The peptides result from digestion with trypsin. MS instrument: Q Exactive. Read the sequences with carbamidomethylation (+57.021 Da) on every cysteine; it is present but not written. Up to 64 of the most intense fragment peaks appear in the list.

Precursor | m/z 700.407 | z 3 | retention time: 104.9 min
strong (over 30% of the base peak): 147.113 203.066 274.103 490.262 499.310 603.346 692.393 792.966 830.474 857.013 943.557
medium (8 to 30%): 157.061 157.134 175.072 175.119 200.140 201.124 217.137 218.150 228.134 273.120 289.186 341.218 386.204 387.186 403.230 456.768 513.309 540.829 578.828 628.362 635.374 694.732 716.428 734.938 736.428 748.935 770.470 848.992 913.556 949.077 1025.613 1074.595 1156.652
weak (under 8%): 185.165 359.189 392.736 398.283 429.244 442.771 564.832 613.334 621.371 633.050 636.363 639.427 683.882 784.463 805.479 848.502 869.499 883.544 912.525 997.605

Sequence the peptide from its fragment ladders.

Precursor m/z 700.407 at 3+ works out to 2098.199 Da neutral mass.

y ions read from the C-terminal end; the starting point is water plus a proton (19.018):
y1 147.113: +128.095 = K
y2 218.150: +71.037 = A
y3 289.186: +71.036 = A
y4 403.230: +114.044 = N
y5 490.262: +87.032 = S
y6 603.346: +113.084 = L/I
y7 716.428: +113.082 = L/I
y8 830.474: +114.046 = N
y9 943.557: +113.083 = L/I
y10 1074.595: +131.038 = M
Final y -> MH+: 1024.61 = an open gap

b series, reading in from the N-terminus, initial value a proton (1.007):
b2 203.066: +202.059 = a gap that may be A + M, or D + S (this step gives no order)
b3 274.103: +71.037 = A
b4 387.186: +113.083 = L/I
b6 628.362: +241.176 = a gap that may be K + L/I (this step gives no order)
b7 784.463: +156.101 = R
b8 912.525: +128.062 = Q
b9 1025.613: +113.088 = L/I
b10 1156.652: +131.039 = M

That gives <gap 202.059>AL<gap 241.176>RQLMLNLLSNAAK; these steps do not settle the rest. Read L as L or I.

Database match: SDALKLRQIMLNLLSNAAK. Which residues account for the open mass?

SD accounts for the 202.059 gap (calc. 202.059).
KL accounts for the 241.176 gap (calc. 241.179).
Calculated mass 2098.193 Da; observed 2098.199 Da.

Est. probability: 99%
Fragment matches:
- y1 +K, 147.11
- y2 +A, 218.15
- y3 +A, 289.19
- y4 +N, 403.23
- y5 +S, 490.26
- y6 +L, 603.35
- y7 +L, 716.43
- y8 +N, 830.47
- y9 +L, 943.56
- y10 +M, 1074.60
- y13++ +RQI, 736.43
- y14++ +L, 792.97
- y15++ +K, 857.01
- y16++ +L, 913.56
- y17++ +A, 949.08
- y17+++, 633.05
- b2 +SD, 203.07
- b3 +A, 274.10
- b4 +L, 387.19
- b6 +KL, 628.36
- b7 +R, 784.46
- b7++, 392.74
- b8 +Q, 912.53
- b8++, 456.77
- b9 +I, 1025.61
- b9++, 513.31
- b10 +M, 1156.65
- b10++, 578.83
- b11++ +L, 635.37
- b12++ +N, 692.39
- b13++ +L, 748.94
- b14++ +L, 805.48
- b15++ +S, 848.99
- y2-H2O, 200.14
- y2-NH3, 201.12
- y4-NH3, 386.20
- y15-NH3++, 848.50
- b12-NH3++, 683.88
- a2, 175.07
- precursor-NH3+++, 694.73
- internal LN, 228.13
- internal SNA, 273.12
- internal LNL, 341.22